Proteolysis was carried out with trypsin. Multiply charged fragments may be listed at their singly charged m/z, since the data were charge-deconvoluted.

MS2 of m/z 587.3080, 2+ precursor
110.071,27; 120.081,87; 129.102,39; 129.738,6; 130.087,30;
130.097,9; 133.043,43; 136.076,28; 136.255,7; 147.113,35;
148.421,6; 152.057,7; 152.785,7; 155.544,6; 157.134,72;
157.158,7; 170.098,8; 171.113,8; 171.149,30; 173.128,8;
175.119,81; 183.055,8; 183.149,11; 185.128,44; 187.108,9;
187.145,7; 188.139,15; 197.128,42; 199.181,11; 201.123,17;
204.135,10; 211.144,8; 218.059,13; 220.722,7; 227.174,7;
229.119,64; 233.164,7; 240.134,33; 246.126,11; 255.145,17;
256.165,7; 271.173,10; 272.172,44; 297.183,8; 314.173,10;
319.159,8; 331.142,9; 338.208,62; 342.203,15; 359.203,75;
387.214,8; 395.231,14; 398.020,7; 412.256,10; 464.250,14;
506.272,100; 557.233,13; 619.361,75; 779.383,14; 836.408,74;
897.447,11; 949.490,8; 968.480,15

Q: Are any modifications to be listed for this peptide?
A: Yes, record cyclisation to pyroglutamate on the N-terminus and carbamidomethylation on C5.

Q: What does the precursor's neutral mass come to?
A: The expression (m/z − 1.00728) × 2 evaluates to 1172.601 Da.

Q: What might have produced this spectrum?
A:
* [Gln->pyro-Glu]-QILGC[Carbamidomethyl]LFSPR (prob. 99%)

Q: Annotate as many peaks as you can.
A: y1 = 175.12, y2 = 272.17, y3 = 359.20, y4 = 506.27, y5 = 619.36, y6 = 779.38, y7 = 836.41, y8 = 949.49, b3 = 338.21, b4 = 395.23, y2-NH3 = 255.15, a2 = 197.13, internal-LG = 171.11, internal-IL-CO = 199.18, internal-GC[Carbamidomethyl] = 218.06, internal-IL = 227.17, internal-LGC[Carbamidomethyl] = 331.14, imm(F) = 120.08, imm(C(cam)) = 133.04

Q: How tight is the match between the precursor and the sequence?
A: The error is +0.2 ppm, given a calculated m/z of 587.3079.